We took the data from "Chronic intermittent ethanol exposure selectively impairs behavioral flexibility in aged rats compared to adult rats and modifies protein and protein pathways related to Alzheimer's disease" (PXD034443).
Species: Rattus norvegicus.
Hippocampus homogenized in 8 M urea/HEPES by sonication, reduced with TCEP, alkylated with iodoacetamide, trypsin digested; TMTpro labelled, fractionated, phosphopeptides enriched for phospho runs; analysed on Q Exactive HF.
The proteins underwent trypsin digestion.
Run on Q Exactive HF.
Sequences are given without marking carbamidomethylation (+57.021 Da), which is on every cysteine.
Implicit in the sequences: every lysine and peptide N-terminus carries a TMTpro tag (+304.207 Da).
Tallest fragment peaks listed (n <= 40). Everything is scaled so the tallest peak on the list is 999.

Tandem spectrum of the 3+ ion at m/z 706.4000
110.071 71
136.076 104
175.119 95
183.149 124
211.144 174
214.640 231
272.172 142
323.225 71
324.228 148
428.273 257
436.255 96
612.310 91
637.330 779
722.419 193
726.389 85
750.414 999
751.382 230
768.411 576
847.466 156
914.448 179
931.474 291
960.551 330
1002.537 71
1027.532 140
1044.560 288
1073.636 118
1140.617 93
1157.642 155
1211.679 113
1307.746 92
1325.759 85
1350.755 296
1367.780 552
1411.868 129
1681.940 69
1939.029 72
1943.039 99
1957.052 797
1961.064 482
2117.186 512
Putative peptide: MSNIPLLLYPQDRPR 0.99
Formula: C89[13C]7H158N24[15N]2O25S; Monoisotopic mass: 2116.1788 Da; Error: -0.3 ppm; Cleavages seen: 11 of 14; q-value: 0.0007; Species: Rattus norvegicus; Precursor neutral mass: 2116.178 Da; Residues the ladder does not order: S2-N3, P10-D12
Marked peaks: 175.119 [y1] | 272.172 [y2] | 428.273 [y3] | 214.640 [y3++] | 768.411 [y6] | 931.474 [y7] | 1044.560 [y8] | 1157.642 [y9] | 1367.780 [y11] | 1681.940 [y14] | 436.255 [b1] | 637.330 [b3] | 750.414 [b4] | 847.466 [b5] | 960.551 [b6] | 1073.636 [b7] | 751.382 [y6-NH3] | 914.448 [y7-NH3] | 1027.532 [y8-NH3] | 1140.617 [y9-NH3] | 1350.755 [y11-NH3] | 722.419 [a4] | 2117.186 [prec] | 183.149 [internal-IP-CO] | 211.144 [internal-IP] | 324.228 [internal-IPL] | 136.076 [immonium Y]